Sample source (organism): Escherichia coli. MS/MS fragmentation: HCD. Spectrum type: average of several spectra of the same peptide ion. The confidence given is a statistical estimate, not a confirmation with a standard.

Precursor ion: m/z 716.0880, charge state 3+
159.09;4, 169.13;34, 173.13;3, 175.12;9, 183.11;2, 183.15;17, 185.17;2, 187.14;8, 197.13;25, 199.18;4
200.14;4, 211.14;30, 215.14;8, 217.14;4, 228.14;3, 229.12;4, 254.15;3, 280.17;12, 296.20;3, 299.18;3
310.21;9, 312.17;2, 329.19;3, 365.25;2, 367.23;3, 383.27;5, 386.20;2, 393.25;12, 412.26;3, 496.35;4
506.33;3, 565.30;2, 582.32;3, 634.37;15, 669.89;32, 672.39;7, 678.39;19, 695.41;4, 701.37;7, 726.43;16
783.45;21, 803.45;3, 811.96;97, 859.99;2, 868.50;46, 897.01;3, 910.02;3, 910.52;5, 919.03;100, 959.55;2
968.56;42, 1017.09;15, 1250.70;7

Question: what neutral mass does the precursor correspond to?
2145.242 Da, from (m/z − 1.00728) × 3.

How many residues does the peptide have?
Peptide length = 20 residues.

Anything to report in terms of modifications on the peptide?
None to report.

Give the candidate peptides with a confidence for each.
#1 IPVTLGNIAPLSLRPFQPGR [secure]

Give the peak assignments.
919.03 is y17^2, 811.96 is y15^2, 868.50 is y16^2, 968.56 is y18^2, 169.13 is int PV-28, 669.89 is y12^2, 211.14 is b2, 197.13 is int PV, 783.45 is y14^2, 678.39 is y19^3, 183.15 is a2, 726.43 is y13^2, 634.37 is y11^2, 1017.09 is y19^2, 393.25 is b4-18, 175.12 is y1, 310.21 is b3, 187.14 is int TL-28, 215.14 is int TL, 1250.70 is y11-17, 701.37 is y6, 910.52 is y17-17^2, 695.41 is b7, 200.14 is int NI-28, 329.19 is y3, 803.45 is y15-17^2, 228.14 is int NI, 910.02 is y17-18^2, 582.32 is int PVTLGN, 506.33 is b5-18, 312.17 is y3-17, 859.99 is y16-17^2, 386.20 is int TLGN